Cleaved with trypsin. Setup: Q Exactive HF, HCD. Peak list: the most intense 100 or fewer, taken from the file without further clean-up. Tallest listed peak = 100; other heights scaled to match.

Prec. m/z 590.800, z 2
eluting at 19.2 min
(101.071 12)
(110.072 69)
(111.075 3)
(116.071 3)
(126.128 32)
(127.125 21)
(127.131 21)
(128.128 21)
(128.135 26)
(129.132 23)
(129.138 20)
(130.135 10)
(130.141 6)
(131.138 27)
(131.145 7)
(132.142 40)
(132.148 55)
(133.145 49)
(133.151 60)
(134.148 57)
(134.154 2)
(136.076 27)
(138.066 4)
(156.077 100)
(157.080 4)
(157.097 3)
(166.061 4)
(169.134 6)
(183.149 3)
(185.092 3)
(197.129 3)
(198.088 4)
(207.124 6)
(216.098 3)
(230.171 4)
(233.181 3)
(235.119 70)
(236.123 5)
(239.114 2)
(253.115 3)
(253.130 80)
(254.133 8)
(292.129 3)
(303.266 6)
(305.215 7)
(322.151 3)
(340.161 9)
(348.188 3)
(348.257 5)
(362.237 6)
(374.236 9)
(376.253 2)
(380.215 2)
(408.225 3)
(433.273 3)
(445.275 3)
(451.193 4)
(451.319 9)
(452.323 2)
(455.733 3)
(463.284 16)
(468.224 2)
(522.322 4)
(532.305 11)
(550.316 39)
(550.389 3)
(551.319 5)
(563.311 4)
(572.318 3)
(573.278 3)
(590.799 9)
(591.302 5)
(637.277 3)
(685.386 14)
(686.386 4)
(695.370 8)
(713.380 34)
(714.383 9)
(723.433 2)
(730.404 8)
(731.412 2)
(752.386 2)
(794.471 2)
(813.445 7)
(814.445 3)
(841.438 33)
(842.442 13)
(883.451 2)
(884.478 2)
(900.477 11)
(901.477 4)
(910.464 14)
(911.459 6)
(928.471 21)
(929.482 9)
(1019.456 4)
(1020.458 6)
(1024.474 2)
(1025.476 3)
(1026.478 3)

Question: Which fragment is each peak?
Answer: y1 at 156.077, y2 at 253.130, y2-H2O at 235.119, Imm-H at 110.072, reporter at 133.151, reporter at 134.148, reporter at 132.148, reporter at 133.145, reporter at 132.142, b3 at 550.316, b4 at 713.380, b5 at 841.438, reporter at 126.128, reporter at 131.138, Imm-Y at 136.076, reporter at 128.135, reporter at 129.132, reporter at 127.125, b6 at 928.471, reporter at 127.131, reporter at 128.128, reporter at 129.138, b2 at 463.284, b6-H2O at 910.464, a4 at 685.386, b5 M+1 at 842.442, Imm-Q at 101.071, b3-H2O at 532.305, a6 at 900.477, reporter at 130.135, y3 at 340.161, b4 M+1 at 714.383, b6 M+1 at 929.482, p^2 at 590.799, b4-H2O at 695.370, y2 M+1 at 254.133, a5 at 813.445, cleaved tag at 305.215, reporter at 131.145, b1 at 362.237, reporter at 130.141, y2-H2O M+1 at 236.123, p^2 M+1 at 591.302, b3 M+1 at 551.319, int(QS-H2O) at 198.088, y1 M+1 at 157.080, a6 M+1 at 901.477, a4 M+1 at 686.386, a3 at 522.322, y1-H2O at 138.066, y4-NH3 at 451.193, int(SP) at 185.092, int(QS) at 216.098, y3-H2O at 322.151, int(SP-CO) at 157.097, a5 M+1 at 814.445, int(YQ) at 292.129, Imm-H M+1 at 111.075, b2-H2O at 445.275, reporter at 134.154, y4 at 468.224

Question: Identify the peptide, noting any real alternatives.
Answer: [+304.2071]-GTSYQSPH (confidence 99%)

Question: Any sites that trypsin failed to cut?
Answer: No missed cleavages.

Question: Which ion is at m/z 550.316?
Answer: At m/z 550.316: b3, corresponding to the first 3 residues (GTS), charge 1+.

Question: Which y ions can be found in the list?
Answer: y1, y2, y3 and y4.

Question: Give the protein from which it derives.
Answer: RuvB-like 2 (RUVBL2, Q9Y230), residues 337 to 344.